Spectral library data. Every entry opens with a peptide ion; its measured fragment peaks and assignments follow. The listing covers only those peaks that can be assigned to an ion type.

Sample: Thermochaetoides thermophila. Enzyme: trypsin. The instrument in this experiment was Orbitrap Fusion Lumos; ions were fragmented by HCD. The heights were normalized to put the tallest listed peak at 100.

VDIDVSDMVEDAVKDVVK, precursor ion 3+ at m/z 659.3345
#1 187.1074 <81.7> "a2"
#2 201.1230 <40.9> "internal DI-CO"
#3 203.0656 <6.7> "internal SD"
#4 215.1022 <100.0> "b2"
#5 229.1181 <37.2> "internal DI"
#6 231.1156 <6.2> "internal MV"
#7 244.1288 <6.5> "internal KD"
#8 246.1808 <16.3> "y2"
#9 302.1347 <13.2> "internal DVS"
#10 328.1864 <21.2> "b3"
#11 334.1064 <15.1> "internal SDM"
#12 343.1963 <7.8> "internal VKD"
#13 344.1448 <42.8> "internal DID"
#14 345.2483 <13.3> "y3"
#15 346.1410 <6.4> "internal DMV"
#16 417.1614 <15.7> "internal DVSD"
#17 425.2019 <8.9> "b4-H2O"
#18 433.1746 <16.1> "internal VSDM"
#19 442.2662 <9.7> "y4-H2O"
#20 443.2131 <30.5> "b4"
#21 460.2773 <17.4> "y4"
#22 588.3712 <31.7> "y5"
#23 616.8309 <18.2> "y11^2"
#24 674.3442 <19.8> "y12^2"
#25 687.4387 <12.5> "y6"
#26 717.8601 <76.3> "y13^2"
#27 758.4771 <20.4> "y7"
#28 767.3953 <38.2> "y14^2"
#29 767.8971 <45.5> "y14^2 isotope"
#30 824.9076 <73.5> "y15^2"
#31 873.5035 <39.5> "y8"
#32 875.3747 <7.0> "b8"
#33 881.4492 <55.6> "y16^2"
#34 938.9623 <20.7> "y17^2"
#35 939.4634 <28.2> "y17^2 isotope"
#36 1002.5453 <92.0> "y9"
#37 1101.6145 <56.0> "y10"
#38 1232.6597 <23.9> "y11"
#39 1347.6846 <17.7> "y12"
#40 1434.7159 <29.9> "y13"
Posterior probability: 99%

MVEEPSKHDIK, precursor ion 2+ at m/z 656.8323
#1 203.1208 <100.0> "a2"
#2 231.1160 <32.5> "b2"
#3 260.1965 <46.3> "y2"
#4 360.1583 <18.7> "b3"
#5 512.2818 <20.1> "y4"
#6 541.7802 <24.2> "y9^2"
#7 565.2722 <20.9> "internal PSKHD"
#8 678.3558 <23.5> "internal PSKHDI"
#9 824.4617 <79.1> "y7"
#10 935.5005 <17.0> "y8-H2O"
#11 1053.4691 <42.1> "b9"
#12 1064.5349 <28.2> "y9-H2O"
#13 1082.5457 <41.3> "y9"
Posterior probability: 99%

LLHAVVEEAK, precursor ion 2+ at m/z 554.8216
#1 181.1084 <2.7> "internal HA-CO"
#2 199.1804 <12.5> "a2"
#3 200.1393 <2.4> "y2-H2O"
#4 209.1033 <11.2> "internal HA"
#5 218.1499 <21.2> "y2"
#6 227.1753 <3.2> "b2"
#7 229.1184 <1.1> "internal VE"
#8 251.1502 <4.5> "internal LH"
#9 308.1718 <3.4> "internal HAV"
#10 322.1875 <1.9> "internal LHA"
#11 329.1819 <3.4> "y3-H2O"
#12 330.1296 <1.0> "internal EEA"
#13 346.2236 <4.1> "b3-H2O"
#14 347.1923 <4.5> "y3"
#15 358.1612 <1.4> "internal VEE"
#16 364.2345 <23.2> "b3"
#17 399.2242 <1.2> "internal AVVE"
#18 407.2403 <3.0> "internal HAVV"
#19 407.2759 <1.2> "a4"
#20 421.2558 <1.0> "internal LHAV"
#21 429.1983 <1.6> "internal VEEA"
#22 432.7322 <2.1> "y8-H2O^2"
#23 435.2714 <9.1> "b4"
#24 441.7374 <100.0> "y8^2"
#25 458.2245 <1.3> "y4-H2O"
#26 476.2350 <5.0> "y4"
#27 498.2793 <12.3> "y9^2"
#28 506.3446 <1.3> "a5"
#29 534.3397 <6.6> "b5"
#30 575.3030 <10.7> "y5"
#31 633.4076 <4.2> "b6"
#32 674.3711 <22.0> "y6"
#33 745.4081 <47.1> "y7"
#34 762.4497 <3.9> "b7"
#35 864.4554 <1.4> "y8-H2O"
#36 882.4666 <23.6> "y8"
#37 891.4912 <7.3> "b8"
#38 962.5276 <2.4> "b9"
#39 995.5497 <1.8> "y9"
Posterior probability: 99%

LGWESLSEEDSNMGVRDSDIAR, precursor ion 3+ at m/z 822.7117
#1 185.1285 <2.6> "internal IA"
#2 199.0712 <3.0> "internal ES-H2O"
#3 216.1130 <7.2> "internal GW-CO"
#4 217.0816 <4.6> "internal ES"
#5 229.1291 <2.3> "y2-NH3"
#6 244.1078 <22.6> "internal GW"
#7 246.1563 <2.4> "y2"
#8 288.1340 <4.6> "internal WE-CO"
#9 316.1294 <9.5> "internal WE"
#10 357.1923 <16.6> "b3"
#11 359.2401 <39.0> "y3"
#12 373.1508 <6.7> "internal GWE"
#13 403.1612 <7.0> "internal WES"
#14 458.2392 <3.9> "a4"
#15 460.1826 <2.6> "internal GWES"
#16 486.2346 <10.6> "b4"
#17 545.2709 <3.1> "a5"
#18 555.2556 <5.5> "b5-H2O"
#19 561.2991 <18.5> "y5"
#20 573.2668 <3.4> "b5"
#21 660.8196 <43.3> "y12^2"
#22 668.3415 <3.1> "b6-H2O"
#23 676.3254 <5.2> "y6"
#24 718.3329 <16.5> "y13^2"
#25 773.8475 <4.2> "y14-H2O^2"
#26 782.8540 <22.3> "y14^2"
#27 838.3693 <4.0> "y15-H2O^2"
#28 847.3748 <30.5> "y15^2"
#29 881.8841 <8.3> "y16-H2O^2"
#30 890.8907 <100.0> "y16^2"
#31 947.4321 <43.8> "y17^2"
#32 971.4882 <6.2> "y9-NH3"
#33 981.9429 <8.4> "y18-H2O^2"
#34 990.9487 <85.6> "y18^2"
#35 1046.4645 <13.3> "y19-H2O^2"
#36 1055.4696 <48.9> "y19^2"
#37 1102.5277 <2.8> "y10-NH3"
#38 1148.5081 <3.3> "y20^2"
#39 1149.0106 <5.7> "y20^2 isotope"
#40 1177.0206 <13.8> "y21^2"
#41 1177.5210 <22.5> "y21^2 isotope"
#42 1418.6285 <2.8> "y13-NH3"
#43 1535.6360 <3.0> "b14"
Posterior probability: 99%